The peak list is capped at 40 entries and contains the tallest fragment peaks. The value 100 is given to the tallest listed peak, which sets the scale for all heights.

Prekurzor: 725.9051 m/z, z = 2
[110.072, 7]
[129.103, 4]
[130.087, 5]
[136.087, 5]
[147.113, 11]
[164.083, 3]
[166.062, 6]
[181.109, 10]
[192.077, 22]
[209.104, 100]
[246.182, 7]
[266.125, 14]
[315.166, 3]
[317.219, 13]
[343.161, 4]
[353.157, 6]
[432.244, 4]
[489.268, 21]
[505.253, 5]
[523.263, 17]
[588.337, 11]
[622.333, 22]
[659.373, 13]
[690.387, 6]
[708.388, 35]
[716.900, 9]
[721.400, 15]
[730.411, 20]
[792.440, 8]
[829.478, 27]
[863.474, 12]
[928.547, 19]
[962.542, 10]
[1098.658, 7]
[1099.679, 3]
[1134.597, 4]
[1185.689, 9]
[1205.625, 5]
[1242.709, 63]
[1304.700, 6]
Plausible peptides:
1. AHGSK[Acetyl]VVAAVGDAVK 99%
PTMs: acetylation on K5 | Monoisotopic mass: 1449.7940 Da | Matched intensity: 87% | Cleavages seen: 14 of 14 | Taxon: Homo sapiens | Stretches of unproven order: none
Interpreted peaks:
[110.072, 7] = imm(H)
[129.103, 4] = y1-H2O
[130.087, 5] = y1-NH3
[136.087, 5] = unassigned
[147.113, 11] = y1
[164.083, 3] = unassigned
[166.062, 6] = unassigned
[181.109, 10] = a2
[192.077, 22] = unassigned
[209.104, 100] = b2
[246.182, 7] = y2
[266.125, 14] = b3
[315.166, 3] = GSK[Acetyl] internal
[317.219, 13] = y3
[343.161, 4] = AVGD internal
[353.157, 6] = b4
[432.244, 4] = y4
[489.268, 21] = y5
[505.253, 5] = b5-H2O
[523.263, 17] = b5
[588.337, 11] = y6
[622.333, 22] = b6
[659.373, 13] = y7
[690.387, 6] = y14++
[708.388, 35] = unassigned
[716.900, 9] = precursor-H2O++
[721.400, 15] = b7
[730.411, 20] = y8
[792.440, 8] = b8
[829.478, 27] = y9
[863.474, 12] = b9
[928.547, 19] = y10
[962.542, 10] = b10
[1098.658, 7] = y11
[1099.679, 3] = unassigned
[1134.597, 4] = b12
[1185.689, 9] = y12
[1205.625, 5] = b13
[1242.709, 63] = y13
[1304.700, 6] = b14

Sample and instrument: Sample from Homo sapiens. The protease used was trypsin. Fragmentation: HCD.